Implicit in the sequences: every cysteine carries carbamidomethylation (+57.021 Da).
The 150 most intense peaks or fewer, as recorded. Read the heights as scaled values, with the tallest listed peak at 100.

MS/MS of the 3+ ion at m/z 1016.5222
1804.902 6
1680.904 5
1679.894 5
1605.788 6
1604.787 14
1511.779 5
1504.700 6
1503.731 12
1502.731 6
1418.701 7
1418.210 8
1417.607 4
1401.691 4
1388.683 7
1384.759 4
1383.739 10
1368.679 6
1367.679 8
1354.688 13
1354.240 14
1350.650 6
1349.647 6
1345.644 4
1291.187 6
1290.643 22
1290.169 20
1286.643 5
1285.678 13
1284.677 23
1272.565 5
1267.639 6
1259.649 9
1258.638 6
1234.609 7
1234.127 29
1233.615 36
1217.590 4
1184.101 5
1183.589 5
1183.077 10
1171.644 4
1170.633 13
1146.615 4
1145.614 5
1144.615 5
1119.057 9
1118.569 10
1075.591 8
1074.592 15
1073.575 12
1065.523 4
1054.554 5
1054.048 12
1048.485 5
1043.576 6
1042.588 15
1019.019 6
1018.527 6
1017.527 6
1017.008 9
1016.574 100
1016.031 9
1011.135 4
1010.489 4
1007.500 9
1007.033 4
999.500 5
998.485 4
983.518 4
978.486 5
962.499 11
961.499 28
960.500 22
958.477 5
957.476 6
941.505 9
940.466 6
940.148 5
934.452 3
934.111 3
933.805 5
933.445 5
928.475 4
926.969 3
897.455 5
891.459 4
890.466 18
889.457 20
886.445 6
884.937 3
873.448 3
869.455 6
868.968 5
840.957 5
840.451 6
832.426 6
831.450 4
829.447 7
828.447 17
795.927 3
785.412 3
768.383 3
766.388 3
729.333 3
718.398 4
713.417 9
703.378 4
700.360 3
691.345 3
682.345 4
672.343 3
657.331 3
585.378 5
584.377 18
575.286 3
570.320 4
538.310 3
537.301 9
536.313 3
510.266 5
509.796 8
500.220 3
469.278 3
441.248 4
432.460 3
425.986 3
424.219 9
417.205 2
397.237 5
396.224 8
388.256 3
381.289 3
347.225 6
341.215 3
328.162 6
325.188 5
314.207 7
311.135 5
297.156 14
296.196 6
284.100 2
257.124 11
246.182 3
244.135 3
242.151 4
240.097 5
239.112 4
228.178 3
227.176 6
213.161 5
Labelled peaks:
| m/z | ion |
|---|---|
| 213.16 | b2 |
| 341.22 | b3 |
| 469.28 | b4 |
| 509.80 | y9++ |
| 795.93 | y15-NH3++ |
| 868.97 | y16++ |
| 941.51 | b8 |
| 1054.05 | y20++ |
| 1054.55 | y20++ isotope |
| 1118.57 | y21++ |
| 1183.08 | y22++ |
| 1183.59 | y22++ isotope |
| 1184.10 | y22++ 2nd isotope |
| 1233.62 | y23++ |
| 1234.13 | y23++ isotope |
| 1290.17 | y24++ |
| 1418.21 | y26++ |
| 1418.70 | y26++ isotope |
| 1511.78 | b14 |
Rank 1: VLQQLTEEAALDEASGFNIPVEPAPRPR (prob. 90%)
Modifications: none
Chemical formula: C134H215N37O44
Precursor mass error: -9.0 ppm
Explained intensity: 16%
Protein: Abscission/NoCut checkpoint regulator (Zfyve19, G3HYR7)
Position in protein: 293-320
Species: Cricetulus griseus
Measured neutral mass: 3046.545 Da
Residues the ladder does not order: V1-L2, A9-D12, E13-A14, S15-I19, P20-R28
Looks chimeric with: QQAILYNFSSTNPAQVNGATIDEPVQLK [z=3] - b2 257.12, b3 328.16, y3 388.26, b4 441.25, y5 584.38, y6 713.42, y7 828.45, y11 1170.63, y12 1284.68, y16 1679.89

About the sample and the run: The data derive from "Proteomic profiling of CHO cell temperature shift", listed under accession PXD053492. The sample was prepared from Cricetulus griseus. Conditions of this sample: strain: CHO-K1 (monoclonal antibody producing); material: cells; medium: SFM-II; treatment: 37 °C (no shift). Proteins were digested with trypsin. The fragmentation method was HCD, and the measurements were made on Orbitrap Eclipse.